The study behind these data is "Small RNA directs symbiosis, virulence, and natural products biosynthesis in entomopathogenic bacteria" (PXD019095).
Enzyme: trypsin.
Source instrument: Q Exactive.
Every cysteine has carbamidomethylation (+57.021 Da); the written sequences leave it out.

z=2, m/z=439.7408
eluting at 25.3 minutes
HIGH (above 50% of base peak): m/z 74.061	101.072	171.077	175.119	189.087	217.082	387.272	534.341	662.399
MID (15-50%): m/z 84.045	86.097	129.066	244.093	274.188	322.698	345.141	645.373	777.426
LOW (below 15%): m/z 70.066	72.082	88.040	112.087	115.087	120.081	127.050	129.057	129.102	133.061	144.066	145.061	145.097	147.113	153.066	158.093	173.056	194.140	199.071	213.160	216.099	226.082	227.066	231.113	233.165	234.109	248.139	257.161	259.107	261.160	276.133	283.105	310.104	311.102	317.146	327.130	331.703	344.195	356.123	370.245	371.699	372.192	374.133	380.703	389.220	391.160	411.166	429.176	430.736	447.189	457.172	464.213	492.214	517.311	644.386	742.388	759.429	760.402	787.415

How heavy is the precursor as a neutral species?
In daltons, 877.467, from (m/z − 1.00728) × 2.

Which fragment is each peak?
- 175.119: y1 +R
- 274.188: y2 +V
- 387.272: y3 +I
- 534.341: y4 +F
- 662.399: y5 +Q
- 331.703: y5^2
- 777.426: y6 +D
- 389.220: y6^2
- 217.082: b2 +TD
- 345.141: b3 +Q
- 492.214: b4 +F
- 158.093: y1-NH3
- 257.161: y2-NH3
- 370.245: y3-NH3
- 517.311: y4-NH3
- 645.373: y5-NH3
- 760.402: y6-NH3
- 380.703: y6-NH3^2
- 199.071: b2-H2O
- 327.130: b3-H2O
- 74.061: a1
- 189.087: a2
- 317.146: a3
- 464.213: a4
- 430.736: parent-H2O^2
- 213.160: IV internal
- 216.099: DQ-CO internal
- 233.165: FI-CO internal
- 244.093: DQ internal
- 248.139: QF-CO internal
- 261.160: FI internal
- 276.133: QF internal
- 391.160: DQF internal
- 72.082: immonium V
- 84.045: immonium Q-NH3
- 86.097: immonium L/I
- 88.040: immonium D
- 101.072: immonium Q
- 112.087: immonium R-NH3
- 120.081: immonium F

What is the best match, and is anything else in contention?
* TDQFIVR, 99%

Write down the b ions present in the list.
b2, b3 and b4.